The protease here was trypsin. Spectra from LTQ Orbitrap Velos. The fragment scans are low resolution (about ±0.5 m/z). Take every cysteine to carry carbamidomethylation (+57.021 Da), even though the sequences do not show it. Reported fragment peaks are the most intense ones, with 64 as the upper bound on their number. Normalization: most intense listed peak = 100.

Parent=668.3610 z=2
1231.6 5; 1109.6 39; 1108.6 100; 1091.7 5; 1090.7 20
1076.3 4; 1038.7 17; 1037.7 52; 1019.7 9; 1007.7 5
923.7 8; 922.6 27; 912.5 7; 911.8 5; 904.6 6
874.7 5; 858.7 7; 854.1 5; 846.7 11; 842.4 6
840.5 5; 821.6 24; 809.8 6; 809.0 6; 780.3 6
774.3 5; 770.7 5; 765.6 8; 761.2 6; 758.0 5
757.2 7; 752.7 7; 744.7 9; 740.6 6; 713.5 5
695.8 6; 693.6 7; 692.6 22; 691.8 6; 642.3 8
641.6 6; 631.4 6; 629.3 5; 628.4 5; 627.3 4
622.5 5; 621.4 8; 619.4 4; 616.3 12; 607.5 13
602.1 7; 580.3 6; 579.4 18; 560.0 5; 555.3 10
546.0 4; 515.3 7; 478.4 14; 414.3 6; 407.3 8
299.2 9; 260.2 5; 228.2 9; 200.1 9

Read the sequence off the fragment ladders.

The precursor sits at m/z 668.3610 with charge 2+, so the neutral mass is 1334.707 Da.

From the C-terminus, the y series, with water plus one proton (19.018) as its origin:
y2 260.2: +241.2 = possibly K/Q + L/I (order not shown)
y3 407.3: +147.1 = F
y4 478.4: +71.1 = A
y5 579.4: +101.0 = T
y6 692.6: +113.2 = L/I
y7 821.6: +129.0 = E
y8 922.6: +101.0 = T
y9 1037.7: +115.1 = D
y10 1108.6: +70.9 = A
From the final y ion to the whole peptide (MH+): 227.1 = possibly A + R, or K/Q + V, or L/I + N (order not shown)

b series, reading in from the N-terminus, initial value a proton (1.007):
b2 228.2: +227.2 = possibly A + R, or K/Q + V, or L/I + N (order not shown)
b3 299.2: +71.0 = A
b4 414.3: +115.1 = D
b5 515.3: +101.0 = T
b(n) 858.7: +343.4 = a gap of unknown composition

Together the steps give [gap 227.2]ADTELTAF[gap 241.2], with each open stretch written as its mass. L stands for leucine or isoleucine, which have the same mass.

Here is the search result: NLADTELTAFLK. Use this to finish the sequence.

227.2 Da is NL, whose residues add up to 227.127.
241.2 Da is LK, whose residues add up to 241.179.
Whole peptide: calculated 1334.708 Da, measured 1334.707.

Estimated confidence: 99%
Fragment matches: [(1108.6, "y10"), (1037.7, "y9"), (1109.6, "y10 13C"), (922.6, "y8"), (821.6, "y7"), (692.6, "y6"), (1090.7, "y10-H2O"), (579.4, "y5"), (1038.7, "y9 13C"), (478.4, "y4"), (555.3, "y10(2+)"), (299.2, "b3"), (1019.7, "y9-H2O"), (228.2, "b2"), (200.1, "a2"), (407.3, "y3"), (923.7, "y8 13C"), (858.7, "b8"), (515.3, "b5"), (693.6, "y6 13C"), (912.5, "b9-NH3"), (580.3, "y5 13C"), (414.3, "b4"), (904.6, "y8-H2O"), (840.5, "b8-H2O"), (260.2, "y2"), (627.3, "b6-NH3")]